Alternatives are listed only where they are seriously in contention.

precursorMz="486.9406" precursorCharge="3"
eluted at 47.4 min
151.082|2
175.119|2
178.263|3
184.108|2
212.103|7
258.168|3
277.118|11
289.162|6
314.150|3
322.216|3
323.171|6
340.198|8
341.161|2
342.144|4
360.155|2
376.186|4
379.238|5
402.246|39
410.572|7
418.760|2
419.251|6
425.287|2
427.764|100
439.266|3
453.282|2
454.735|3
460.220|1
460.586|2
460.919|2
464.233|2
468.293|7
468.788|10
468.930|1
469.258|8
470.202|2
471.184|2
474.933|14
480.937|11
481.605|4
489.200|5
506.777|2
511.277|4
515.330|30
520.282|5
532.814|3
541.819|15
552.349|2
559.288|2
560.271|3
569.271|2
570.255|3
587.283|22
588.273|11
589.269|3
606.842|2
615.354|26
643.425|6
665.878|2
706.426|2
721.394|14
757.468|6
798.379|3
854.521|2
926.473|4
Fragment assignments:
| m/z | ion |
|---|---|
| 175.119 | y1 |
| 289.162 | y2 |
| 402.246 | y3 |
| 515.330 | y4 |
| 258.168 | y4(2+) |
| 643.425 | y5 |
| 322.216 | y5(2+) |
| 757.468 | y6 |
| 379.238 | y6(2+) |
| 854.521 | y7 |
| 427.764 | y7(2+) |
| 541.819 | y9(2+) |
| 615.354 | y10(2+) |
| 410.572 | y10(3+) |
| 665.878 | y11(2+) |
| 419.251 | y7-NH3(2+) |
| 468.788 | y8-NH3(2+) |
| 532.814 | y9-H2O(2+) |
| 606.842 | y10-NH3(2+) |
| 212.103 | b2-H2O |
| 360.155 | b3-NH3 |
| 489.200 | b4-NH3 |
| 587.283 | b5-H2O |
| 798.379 | b7-H2O |
| 926.473 | b8-H2O |
| 464.233 | b8-NH3(2+) |
| 520.282 | b9-H2O(2+) |
| 480.937 | precursor-H2O(3+) |
| 277.118 | internal-FE |
| 340.198 | internal-PNK |
| 376.186 | internal-FEV |
| 439.266 | internal-VPNK |
| 453.282 | internal-PNKI |
Likeliest peptide: QTFEVPNKIINR (0.99)
PTMs: none
Monoisotopic mass: 1457.7991 Da
Precursor error: +0.6 ppm
Share of listed intensity explained: 75%
Bonds covered: 10 of 11
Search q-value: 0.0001
Species: Homo sapiens

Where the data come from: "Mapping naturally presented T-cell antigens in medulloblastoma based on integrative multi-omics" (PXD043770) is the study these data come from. Taxonomy: Homo sapiens. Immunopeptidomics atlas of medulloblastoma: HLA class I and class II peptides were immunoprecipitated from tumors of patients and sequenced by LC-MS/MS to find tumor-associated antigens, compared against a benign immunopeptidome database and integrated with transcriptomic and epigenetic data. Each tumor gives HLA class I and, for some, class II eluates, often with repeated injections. Which protease was used? None; the peptides were measured undigested. Instrument = Orbitrap Fusion Lumos; fragmentation = CID.